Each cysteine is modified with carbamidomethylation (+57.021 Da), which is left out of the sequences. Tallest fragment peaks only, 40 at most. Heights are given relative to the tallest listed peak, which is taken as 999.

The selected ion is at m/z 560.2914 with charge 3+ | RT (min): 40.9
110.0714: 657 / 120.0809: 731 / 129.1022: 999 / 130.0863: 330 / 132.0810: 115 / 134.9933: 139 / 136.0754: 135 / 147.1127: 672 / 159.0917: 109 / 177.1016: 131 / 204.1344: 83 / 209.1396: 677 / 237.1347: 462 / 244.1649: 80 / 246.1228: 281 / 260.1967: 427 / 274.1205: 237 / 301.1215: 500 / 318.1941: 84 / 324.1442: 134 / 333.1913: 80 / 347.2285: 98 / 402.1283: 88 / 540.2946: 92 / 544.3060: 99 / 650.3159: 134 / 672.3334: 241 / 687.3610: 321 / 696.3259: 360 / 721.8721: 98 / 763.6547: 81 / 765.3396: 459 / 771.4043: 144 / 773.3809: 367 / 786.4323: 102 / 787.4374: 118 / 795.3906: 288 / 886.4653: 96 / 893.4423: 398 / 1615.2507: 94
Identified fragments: 110.0714 (immonium H), 120.0809 (immonium F), 129.1022 (y1-H2O), 130.0863 (y1-NH3), 147.1127 (y1), 209.1396 (a2), 237.1347 (b2), 318.1941 (b3-H2O), 347.2285 (y3), 540.2946 (b5), 650.3159 (y6), 672.3334 (y12^2+), 687.3610 (b6), 721.8721 (y13^2+), 765.3396 (y7), 771.4043 (y14^2+), 786.4323 (b7), 893.4423 (y8)
Suggested sequence: HVVFGFVKDGMDTVK (prob. 99%)
Molecular formula: C77H119N19O21S; Calculated monoisotopic mass: 1677.8549 Da; Error: -1.5 ppm; Cleavages seen: 10 of 14; Protein: E3 SUMO-protein ligase RanBP2 (RANBP2, P49792); Protein's organism: Homo sapiens; Measured neutral mass: 1677.852 Da; Residues whose order the peaks leave open: F4-G5, G10-D12, T13-V14

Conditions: Organism(s): Homo sapiens. Proteolytic enzyme: trypsin. The fragmentation method was HCD.